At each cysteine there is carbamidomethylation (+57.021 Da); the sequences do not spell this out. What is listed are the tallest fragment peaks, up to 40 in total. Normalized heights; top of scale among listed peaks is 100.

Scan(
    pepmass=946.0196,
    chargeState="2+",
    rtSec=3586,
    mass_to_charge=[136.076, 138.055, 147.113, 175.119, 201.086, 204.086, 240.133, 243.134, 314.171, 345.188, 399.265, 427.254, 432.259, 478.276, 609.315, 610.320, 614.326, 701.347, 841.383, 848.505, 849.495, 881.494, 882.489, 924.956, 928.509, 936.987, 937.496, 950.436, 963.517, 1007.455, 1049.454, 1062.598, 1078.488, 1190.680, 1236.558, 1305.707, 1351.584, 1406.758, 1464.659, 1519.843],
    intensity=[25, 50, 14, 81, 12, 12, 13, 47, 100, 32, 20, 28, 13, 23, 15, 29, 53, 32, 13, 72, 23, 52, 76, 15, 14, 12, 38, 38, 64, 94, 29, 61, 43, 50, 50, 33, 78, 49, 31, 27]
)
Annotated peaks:
  175.12 y1
  432.26 y4
  848.51 y8
  963.52 y9
  1062.60 y10
  1190.68 y11
  1305.71 y12
  1406.76 y13
  1519.84 y14
  701.35 b6
  928.51 b8
  240.13 b2-NH3
  937.50 precursor-NH3^2
Possible peptides:
1) KQDLTDKVDGFLVTGVR	0.99
Modified residues: none
Calculated mass: 1890.0211 Da
Share of listed intensity explained: 35%
Cleavages seen: 9 of 16
From protein: C1q domain-containing protein (DPMN_192709, A0A9D4BFD0)
Position in protein: 108-124
Taxon: Dreissena polymorpha
Residues whose order the peaks leave open: K1-D3, G10-V13, T14-V16

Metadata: Sample: Dreissena polymorpha. The protease here was trypsin. Acquisition was done on Q Exactive HF.